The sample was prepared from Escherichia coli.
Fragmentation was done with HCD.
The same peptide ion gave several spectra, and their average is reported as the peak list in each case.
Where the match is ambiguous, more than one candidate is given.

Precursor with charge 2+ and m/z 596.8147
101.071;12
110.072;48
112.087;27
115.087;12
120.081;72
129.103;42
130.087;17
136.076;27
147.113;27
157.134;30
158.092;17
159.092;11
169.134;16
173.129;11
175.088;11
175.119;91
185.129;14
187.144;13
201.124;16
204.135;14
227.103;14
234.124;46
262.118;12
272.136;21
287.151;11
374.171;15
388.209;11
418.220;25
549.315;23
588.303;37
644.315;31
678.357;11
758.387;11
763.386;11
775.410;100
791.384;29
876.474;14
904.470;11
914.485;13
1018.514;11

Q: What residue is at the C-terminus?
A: Arginine (R)

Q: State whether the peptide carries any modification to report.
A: No, none.

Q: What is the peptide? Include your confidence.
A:
1. NFRPEFINR | 99%

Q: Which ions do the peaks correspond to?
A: y6 (775.410), y1 (175.119), immonium F (120.081), a2 (234.124), p-NH3 2+ (588.303), b5 (644.315), b6 (791.384), immonium R-NH3 (112.087), b3 (418.220), y4 (549.315), y2-NH3 (272.136), y1-NH3 (158.092), int(PEF) (374.171), a7 (876.474), int(PE) (227.103), y7-NH3 (914.485), b2 (262.118), a6 (763.386), b8 (1018.514), y6-NH3 (758.387), b7 (904.470), y5 (678.357), y6 2+ (388.209)

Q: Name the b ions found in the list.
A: b2, b3, b5, b6, b7 and b8.

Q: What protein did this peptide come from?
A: Chaperone protein ClpB (clpB, P63284), residues 748 to 756.